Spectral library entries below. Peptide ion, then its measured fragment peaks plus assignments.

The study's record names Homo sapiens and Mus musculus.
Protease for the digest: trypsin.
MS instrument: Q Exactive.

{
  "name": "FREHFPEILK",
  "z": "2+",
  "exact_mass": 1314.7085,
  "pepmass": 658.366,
  "mass": [101.071, 102.055, 110.071, 120.081, 129.102, 130.086, 136.076, 143.117, 147.113, 171.112, 173.128, 175.118, 185.164, 187.144, 199.107, 201.123, 213.159, 215.138, 227.102, 243.132, 244.165, 253.093, 260.196, 261.156, 270.181, 299.170, 340.187, 355.269, 373.280, 376.193, 386.214, 457.250, 458.223, 472.224, 514.768, 528.765, 544.285, 550.776, 570.276, 585.310, 592.268, 599.375, 604.321, 649.852, 665.349, 665.851, 689.352, 707.294, 717.342, 740.332, 806.362, 837.916, 874.444, 917.391, 934.420, 943.438, 1003.487, 1028.525, 1056.525, 1100.540, 1101.547, 1104.526, 1141.615, 1169.606],
  "ab": [198, 106, 284, 314, 1000, 339, 170, 165, 770, 95, 199, 298, 425, 213, 122, 204, 271, 181, 284, 122, 161, 118, 458, 92, 363, 103, 150, 146, 130, 164, 157, 104, 112, 941, 284, 550, 254, 370, 120, 120, 145, 200, 187, 118, 89, 110, 113, 314, 387, 93, 340, 107, 141, 101, 462, 528, 107, 110, 318, 90, 102, 411, 130, 181],
  "ann": ["", "imm E", "imm H", "imm F", "y1-H2O", "y1-NH3", "", "", "y1", "", "", "", "", "", "", "", "", "", "", "", "", "", "y2", "", "", "", "internal-PEI", "y3-H2O", "y3", "", "", "", "", "b7++", "", "b8++", "", "", "b4", "b9++", "", "y5", "", "precursor-NH3++", "", "", "a5", "", "b5", "", "", "", "", "", "", "b7", "", "a8", "b8", "", "", "", "a9", "b9"]
}
ID confidence: 0.90

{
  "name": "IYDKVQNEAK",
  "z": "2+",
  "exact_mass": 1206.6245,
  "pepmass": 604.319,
  "mass": [84.045, 84.081, 86.097, 101.072, 102.055, 110.072, 120.081, 129.102, 130.086, 136.076, 147.113, 166.061, 175.119, 200.139, 218.150, 220.108, 226.118, 237.134, 244.092, 244.129, 249.159, 277.154, 279.096, 329.182, 343.198, 347.193, 350.220, 356.676, 392.181, 407.191, 408.732, 457.738, 461.235, 466.246, 471.732, 506.260, 520.263, 538.772, 539.263, 547.777, 555.799, 571.285, 572.268, 588.996, 589.292, 595.321, 595.805, 596.268, 601.337, 619.346, 670.352, 688.362, 714.342, 747.399, 768.355, 785.383, 816.457, 860.465, 877.408, 914.459, 931.483, 973.531, 990.497, 1094.546],
  "ab": [38, 281, 1000, 30, 50, 77, 34, 625, 173, 583, 392, 51, 93, 50, 360, 40, 138, 120, 29, 202, 843, 188, 50, 39, 29, 49, 34, 39, 108, 42, 171, 34, 136, 278, 29, 40, 72, 41, 42, 667, 79, 54, 95, 70, 238, 43, 64, 37, 50, 94, 35, 411, 52, 43, 31, 37, 222, 41, 32, 82, 654, 92, 58, 217],
  "ann": ["imm E-H2O", "imm K-NH3", "imm L/I", "imm Q", "imm E", "", "", "y1-H2O", "y1-NH3", "imm Y", "y1", "", "", "y2-H2O", "y2", "", "", "", "internal-NE", "internal-DK", "a2", "b2", "internal-YD", "y3-H2O", "internal-DKV", "y3", "", "", "b3", "internal-YDK", "y7++", "", "y4", "y8++", "", "internal-YDKV", "", "y9-H2O++", "y9-NH3++", "y9++", "", "y5-H2O", "y5-NH3", "", "y5", "", "precursor-NH3++", "", "b5-H2O", "b5", "y6-H2O", "y6", "", "b6", "", "", "y7", "", "", "y8-NH3", "y8", "", "b8", "y9"]
}
ID confidence: 0.99

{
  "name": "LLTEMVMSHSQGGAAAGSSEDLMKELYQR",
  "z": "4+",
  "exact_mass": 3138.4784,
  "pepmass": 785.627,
  "mass": [215.139, 217.137, 227.175, 228.134, 229.118, 231.097, 242.149, 300.154, 315.202, 356.193, 362.137, 383.229, 414.198, 417.246, 485.234, 546.289, 554.839, 579.323, 611.302, 659.380, 663.341, 708.370, 746.020, 775.031, 777.409, 778.377, 783.438, 813.896, 814.393, 818.381, 836.464, 849.410, 851.404, 895.085, 895.416, 913.443, 916.474, 932.431, 938.101, 938.430, 941.956, 942.456, 966.113, 967.505, 971.784, 972.114, 972.435, 987.511, 1004.474, 1005.519, 1006.506, 1042.582, 1043.581, 1049.495, 1080.588, 1086.577, 1108.683, 1118.023, 1145.638, 1146.626, 1161.541, 1195.621, 1215.621, 1221.595],
  "ab": [141, 133, 635, 200, 349, 380, 134, 126, 376, 154, 189, 132, 202, 145, 180, 183, 201, 163, 301, 146, 155, 344, 151, 186, 151, 276, 330, 206, 266, 196, 218, 174, 191, 257, 501, 138, 394, 126, 132, 257, 270, 345, 190, 258, 483, 960, 906, 1000, 136, 128, 149, 131, 355, 247, 124, 560, 188, 172, 225, 143, 164, 128, 424, 167],
  "ann": ["", "", "b2", "", "", "", "", "", "", "", "internal-TEM", "", "", "", "", "", "", "y4", "", "", "", "y5", "", "", "", "y13++", "", "y14++", "y14++ 13C", "y23+++", "y6", "y15++", "y24+++", "y25+++", "y25+++ 13C", "y17++", "", "", "y26+++", "y26+++ 13C", "y18++", "y18++ 13C", "", "y7", "y27+++", "y27+++ 13C", "", "", "", "", "", "", "", "y20++", "y8", "", "", "y21++", "", "", "y22++", "y9", "", ""]
}
ID confidence: 0.99

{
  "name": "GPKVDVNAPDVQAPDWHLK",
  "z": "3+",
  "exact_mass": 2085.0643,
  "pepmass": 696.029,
  "mass": [147.113, 155.081, 159.076, 159.091, 173.092, 173.127, 175.120, 185.092, 187.108, 187.144, 199.180, 201.123, 213.087, 215.101, 228.134, 244.165, 260.198, 283.177, 284.123, 284.154, 312.156, 355.695, 382.245, 397.257, 398.212, 440.213, 489.246, 497.269, 511.249, 536.223, 583.336, 596.342, 611.330, 649.303, 653.338, 653.832, 665.326, 673.806, 682.354, 699.415, 710.383, 711.376, 763.404, 764.397, 765.383, 781.421, 795.415, 814.437, 817.494, 818.508, 866.452, 931.548, 976.489, 977.487, 993.497, 994.508, 1060.590, 1092.566, 1093.571, 1125.555, 1126.542, 1208.617, 1209.599, 1305.656],
  "ab": [242, 122, 99, 88, 120, 85, 220, 181, 105, 164, 120, 179, 627, 82, 145, 116, 111, 122, 115, 120, 193, 99, 171, 167, 244, 178, 129, 157, 112, 136, 359, 221, 82, 157, 155, 164, 105, 125, 86, 95, 253, 84, 82, 133, 85, 678, 1000, 87, 346, 92, 623, 89, 168, 364, 335, 434, 96, 188, 274, 90, 84, 114, 80, 168],
  "ann": ["y1", "b2", "", "imm W", "", "", "", "internal-PD-CO", "internal-VD-CO", "", "", "", "internal-PD", "internal-VD", "internal-VQ", "", "y2", "b3", "internal-APD", "", "internal-PDV", "b7++", "b4", "y3", "y6++", "internal-PDVQ", "y8-NH3++", "b5", "internal-PDVQA", "internal-PDWH", "y4", "b6", "", "", "y11++", "", "", "", "", "", "b7", "", "b8-H2O", "b8-NH3", "", "b8", "y6", "", "", "", "y7", "", "", "y8-NH3", "b10", "y8", "", "b11", "y9", "", "", "y10", "", "y11"]
}
ID confidence: 0.99

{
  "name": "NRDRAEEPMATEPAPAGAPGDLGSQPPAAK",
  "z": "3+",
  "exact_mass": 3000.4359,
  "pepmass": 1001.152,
  "mass": [218.149, 266.150, 337.186, 355.197, 386.179, 386.241, 436.203, 465.287, 483.292, 550.256, 585.772, 636.298, 700.815, 717.375, 742.369, 749.347, 770.861, 771.370, 784.860, 801.425, 854.378, 868.489, 868.916, 871.417, 897.418, 918.947, 919.434, 921.494, 932.933, 962.373, 981.487, 989.819, 992.488, 994.499, 995.156, 995.483, 996.826, 1018.504, 1067.485, 1119.551, 1137.592, 1187.566, 1196.059, 1202.636, 1246.090, 1251.088, 1251.576, 1260.094, 1261.561, 1262.114, 1308.635, 1360.700, 1378.656, 1383.613, 1384.618, 1393.142, 1393.674, 1400.640, 1428.179, 1428.682, 1429.166, 1433.737, 1437.699, 1601.828],
  "ab": [115, 102, 131, 92, 106, 76, 101, 77, 1000, 51, 76, 57, 447, 51, 51, 49, 39, 49, 293, 62, 44, 187, 60, 70, 53, 53, 117, 46, 342, 41, 40, 44, 67, 75, 71, 345, 60, 50, 392, 62, 197, 68, 80, 47, 170, 80, 137, 700, 176, 50, 43, 41, 40, 45, 48, 122, 64, 43, 76, 157, 107, 132, 51, 184],
  "ann": ["y2", "internal-PAP", "internal-PAPA", "", "b3", "y4", "b7++", "", "y5", "b9++", "b10++", "b11++", "b12++", "y16++", "b6", "b13++", "", "", "b14++", "y18++", "b7-NH3", "y9", "b16++", "b7", "b17++", "", "", "", "b18++", "", "", "", "", "", "precursor-H2O+++", "precursor-NH3+++", "", "", "b21++", "", "y12", "", "b24++", "", "", "b25-H2O++", "b25-NH3++", "b25++", "", "", "y27++", "", "", "b12-NH3", "b12-NH3 13C", "", "", "b12", "b29++", "b29++ 13C", "", "y16", "", "y18"]
}
ID confidence: 0.99